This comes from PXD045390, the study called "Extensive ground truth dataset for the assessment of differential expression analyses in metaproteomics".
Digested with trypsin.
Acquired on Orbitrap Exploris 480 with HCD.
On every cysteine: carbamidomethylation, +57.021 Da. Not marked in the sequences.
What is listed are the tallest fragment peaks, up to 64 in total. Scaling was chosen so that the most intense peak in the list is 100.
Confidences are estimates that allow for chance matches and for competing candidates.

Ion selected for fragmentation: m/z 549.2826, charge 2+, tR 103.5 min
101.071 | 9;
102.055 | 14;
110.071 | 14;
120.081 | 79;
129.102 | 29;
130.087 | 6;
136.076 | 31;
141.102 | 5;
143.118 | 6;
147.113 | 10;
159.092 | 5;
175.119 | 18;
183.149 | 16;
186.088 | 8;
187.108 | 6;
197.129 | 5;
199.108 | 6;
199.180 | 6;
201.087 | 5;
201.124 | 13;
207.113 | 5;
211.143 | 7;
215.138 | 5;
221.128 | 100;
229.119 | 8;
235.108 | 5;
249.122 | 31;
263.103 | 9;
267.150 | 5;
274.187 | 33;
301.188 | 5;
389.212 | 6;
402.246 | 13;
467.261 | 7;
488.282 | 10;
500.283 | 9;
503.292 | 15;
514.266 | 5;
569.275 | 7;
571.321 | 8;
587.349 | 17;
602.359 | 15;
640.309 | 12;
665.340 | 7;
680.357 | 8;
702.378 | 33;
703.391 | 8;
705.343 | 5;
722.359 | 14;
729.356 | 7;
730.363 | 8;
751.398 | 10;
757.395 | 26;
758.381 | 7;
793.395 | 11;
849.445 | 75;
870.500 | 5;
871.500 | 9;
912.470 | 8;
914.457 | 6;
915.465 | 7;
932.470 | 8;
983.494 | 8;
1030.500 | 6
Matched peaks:
y1 175.119
y2 274.187
y3 389.212
y4 488.282
y5 587.349
y6 702.378
y7 849.445
b2 249.122
a2 221.128
internal FD-CO 235.108
internal FD 263.103
F immonium 120.081
Proposed peptide: TFFDVVDVR, probability 99%
Mods: none
Calculated mass: 1096.5553 Da
Intensity explained: 46%
Backbone bonds with an ion: 7 of 8
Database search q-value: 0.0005
Precursor neutral mass: 1096.551 Da
Stretches of unproven order: T1-F2
Looks chimeric with: LKEFGIDEIVTGIGR/3 at m/z 549.64, with y4 402.246, y5 503.292, y6 602.359, b8 932.470